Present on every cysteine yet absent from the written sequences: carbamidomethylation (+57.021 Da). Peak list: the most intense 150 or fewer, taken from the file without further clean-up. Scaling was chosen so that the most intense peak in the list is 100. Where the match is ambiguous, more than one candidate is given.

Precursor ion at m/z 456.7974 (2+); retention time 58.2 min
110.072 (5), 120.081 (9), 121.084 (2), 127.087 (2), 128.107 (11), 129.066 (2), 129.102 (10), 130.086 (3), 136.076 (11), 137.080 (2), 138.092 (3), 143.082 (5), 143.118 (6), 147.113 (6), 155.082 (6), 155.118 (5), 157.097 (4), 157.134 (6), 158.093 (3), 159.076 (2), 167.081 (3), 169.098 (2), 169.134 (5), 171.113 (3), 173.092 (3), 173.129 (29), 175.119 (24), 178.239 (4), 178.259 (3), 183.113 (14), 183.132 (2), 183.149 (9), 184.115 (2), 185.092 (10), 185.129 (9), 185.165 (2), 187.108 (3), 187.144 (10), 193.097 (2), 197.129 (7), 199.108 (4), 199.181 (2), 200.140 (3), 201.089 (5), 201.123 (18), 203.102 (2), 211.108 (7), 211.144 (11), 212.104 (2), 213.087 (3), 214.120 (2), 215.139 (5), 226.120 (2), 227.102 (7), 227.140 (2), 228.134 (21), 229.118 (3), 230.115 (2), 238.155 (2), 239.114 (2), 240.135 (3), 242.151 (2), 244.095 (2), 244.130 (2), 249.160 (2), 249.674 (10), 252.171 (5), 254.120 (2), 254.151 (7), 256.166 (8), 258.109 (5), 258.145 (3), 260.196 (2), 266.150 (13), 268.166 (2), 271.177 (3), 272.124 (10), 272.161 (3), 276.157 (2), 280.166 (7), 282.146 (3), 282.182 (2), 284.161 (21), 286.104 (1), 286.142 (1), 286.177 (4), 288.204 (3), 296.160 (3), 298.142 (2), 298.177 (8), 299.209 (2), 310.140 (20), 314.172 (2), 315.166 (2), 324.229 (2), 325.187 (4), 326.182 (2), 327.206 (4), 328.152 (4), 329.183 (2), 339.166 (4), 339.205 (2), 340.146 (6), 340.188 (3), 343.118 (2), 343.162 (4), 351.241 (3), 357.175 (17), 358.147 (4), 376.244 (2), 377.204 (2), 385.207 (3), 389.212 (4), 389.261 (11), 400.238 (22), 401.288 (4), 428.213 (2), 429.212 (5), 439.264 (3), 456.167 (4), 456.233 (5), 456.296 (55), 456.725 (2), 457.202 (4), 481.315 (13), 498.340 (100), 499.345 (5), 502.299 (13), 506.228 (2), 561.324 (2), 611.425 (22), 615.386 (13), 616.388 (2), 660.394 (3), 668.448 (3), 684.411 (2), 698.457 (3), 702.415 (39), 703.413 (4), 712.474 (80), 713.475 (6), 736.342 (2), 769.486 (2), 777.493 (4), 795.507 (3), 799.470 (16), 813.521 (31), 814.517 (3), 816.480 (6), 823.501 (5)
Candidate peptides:
* VTTLPLLR: confident, 99%
PTMs: none | Chemical formula: C42H77N11O11 | Monoisotopic mass: 911.5804 Da | Share of listed intensity explained: 39% | Backbone bonds with an ion: 7 of 7 | Taxon: Moorella thermoacetica
Fragment matches: 158.093 is y1-17, 173.129 is a2, 175.119 is y1, 183.113 is b2-18, 184.115 is b2-18 iso1, 185.092 is internal TT-18, 187.144 is internal TL-28, 197.129 is internal TL-18, 201.123 is b2, 203.102 is internal TT, 215.139 is internal TL, 249.674 is y4(2+), 271.177 is y2-17, 284.161 is b3-18, 288.204 is y2, 324.229 is internal LPL, 401.288 is y3, 481.315 is y4-17, 498.340 is y4, 499.345 is y4 iso1, 611.425 is y5, 712.474 is y6, 713.475 is y6 iso1, 795.507 is y7-18, 813.521 is y7
Probably mixed in: LPSLLVDR, charge 2, m/z 456.78; its peaks: 211.144 is b2, 298.177 is b3, 389.212 is y3, 502.299 is y4, 615.386 is y5, 702.415 is y6, 799.470 is y7

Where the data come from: The material is from Moorella thermoacetica ATCC 39073. The digestion used trypsin. Instrument: Orbitrap Fusion Lumos (fragmentation by HCD).